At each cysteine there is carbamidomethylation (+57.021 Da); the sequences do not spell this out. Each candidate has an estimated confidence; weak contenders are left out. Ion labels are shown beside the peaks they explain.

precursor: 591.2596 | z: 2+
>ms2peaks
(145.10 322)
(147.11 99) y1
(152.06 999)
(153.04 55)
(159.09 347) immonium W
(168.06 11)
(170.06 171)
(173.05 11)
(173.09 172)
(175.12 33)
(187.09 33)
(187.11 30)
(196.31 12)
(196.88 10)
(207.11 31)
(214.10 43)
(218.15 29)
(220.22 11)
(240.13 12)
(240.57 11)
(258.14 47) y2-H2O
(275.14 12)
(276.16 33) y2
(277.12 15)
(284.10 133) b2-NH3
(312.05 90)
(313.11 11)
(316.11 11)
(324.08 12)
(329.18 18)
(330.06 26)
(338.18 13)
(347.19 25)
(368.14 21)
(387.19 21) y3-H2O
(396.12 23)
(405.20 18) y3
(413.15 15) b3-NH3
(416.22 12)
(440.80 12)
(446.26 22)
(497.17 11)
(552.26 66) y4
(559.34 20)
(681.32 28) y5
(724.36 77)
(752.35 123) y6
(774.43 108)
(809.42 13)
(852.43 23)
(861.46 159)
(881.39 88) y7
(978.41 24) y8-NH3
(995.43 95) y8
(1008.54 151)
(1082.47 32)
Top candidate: WNEAEFEEK
Match confidence: almost certain, 99%
Next best: none
Modifications: none
Calculated monoisotopic mass: 1180.5037 Da
Intensity explained: 28%
Bonds covered: 8 of 8
Protein's organism: Caenorhabditis elegans
Measured neutral mass: 1180.505 Da
Termini: one end was not made by the enzyme

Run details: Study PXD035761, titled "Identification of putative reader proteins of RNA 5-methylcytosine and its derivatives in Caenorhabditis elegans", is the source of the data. The sample material stems from Caenorhabditis elegans. Digestion enzyme: trypsin. Instrument of acquisition: Q Exactive. The software merged each recognised isotope cluster into one peak at charge 1.